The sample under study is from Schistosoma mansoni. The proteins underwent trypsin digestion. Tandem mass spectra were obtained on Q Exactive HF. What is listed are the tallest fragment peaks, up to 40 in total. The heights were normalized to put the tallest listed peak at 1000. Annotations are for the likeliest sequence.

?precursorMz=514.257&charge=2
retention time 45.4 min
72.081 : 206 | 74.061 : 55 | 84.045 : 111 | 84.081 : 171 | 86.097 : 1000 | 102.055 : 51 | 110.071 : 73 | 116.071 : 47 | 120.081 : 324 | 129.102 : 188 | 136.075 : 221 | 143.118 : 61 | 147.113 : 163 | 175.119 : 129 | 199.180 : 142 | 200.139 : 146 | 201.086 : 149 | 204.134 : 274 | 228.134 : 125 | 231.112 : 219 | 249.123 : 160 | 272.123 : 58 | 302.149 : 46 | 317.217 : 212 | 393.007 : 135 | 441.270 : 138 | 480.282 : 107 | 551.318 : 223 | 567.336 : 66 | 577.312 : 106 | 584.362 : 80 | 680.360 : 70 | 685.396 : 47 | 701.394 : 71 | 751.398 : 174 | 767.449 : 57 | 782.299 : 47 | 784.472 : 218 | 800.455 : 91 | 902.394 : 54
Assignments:
| m/z | ion |
|---|---|
| 147.113 | y(1) |
| 204.134 | y(2) |
| 317.217 | y(3) |
| 480.282 | y(4) |
| 551.318 | y(5) |
| 680.360 | y(6) |
| 751.398 | y(7) |
| 129.102 | y(1)-H2O |
| 102.055 | a(1) |
| 249.123 | a(2) |
| 201.086 | int(AE) |
| 272.123 | int(AEA) |
| 84.045 | immonium E-H2O |
| 84.081 | immonium K-NH3 |
| 86.097 | immonium L/I |
| 120.081 | immonium F |
| 136.075 | immonium Y |
What it could be: {"EFAEAYLGK": "99%"}
Theoretical neutral mass: 1026.5022 Da
Matched intensity: 61%
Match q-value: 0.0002
From protein: Putative heat shock protein 70 (Hsp70) (G4V910)
Protein's organism: Schistosoma mansoni
Order not shown by the fragments: E1-F2